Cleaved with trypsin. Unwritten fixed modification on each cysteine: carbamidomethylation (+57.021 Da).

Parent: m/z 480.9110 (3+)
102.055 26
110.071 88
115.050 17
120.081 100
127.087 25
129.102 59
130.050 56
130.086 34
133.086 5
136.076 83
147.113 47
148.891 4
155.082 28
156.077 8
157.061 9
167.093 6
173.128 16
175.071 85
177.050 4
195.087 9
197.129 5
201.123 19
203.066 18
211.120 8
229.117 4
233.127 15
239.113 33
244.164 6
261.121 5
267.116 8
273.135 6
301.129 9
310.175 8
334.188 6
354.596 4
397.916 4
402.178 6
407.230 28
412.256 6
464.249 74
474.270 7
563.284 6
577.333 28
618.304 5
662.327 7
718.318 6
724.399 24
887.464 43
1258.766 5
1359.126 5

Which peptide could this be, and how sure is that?
DSLTHYFIGPYK (0.99)

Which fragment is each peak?
147.113 (y1); 310.175 (y2); 407.230 (y3); 464.249 (y4); 577.333 (y5); 724.399 (y6); 887.464 (y7); 563.284 (y9^2); 203.066 (b2); 129.102 (y1-H2O); 130.086 (y1-NH3); 175.071 (a2); 127.087 (internal-GP-CO); 155.082 (internal-GP); 173.128 (internal-SL-CO); 201.123 (internal-SL); 211.120 (internal-TH-CO); 233.127 (internal-PY-CO); 239.113 (internal-TH); 261.121 (internal-PY); 273.135 (internal-HY-CO); 301.129 (internal-HY); 402.178 (internal-THY); 110.071 (H immonium); 120.081 (F immonium); 136.076 (Y immonium)

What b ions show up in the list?
b2.

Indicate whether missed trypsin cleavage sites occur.
No, none.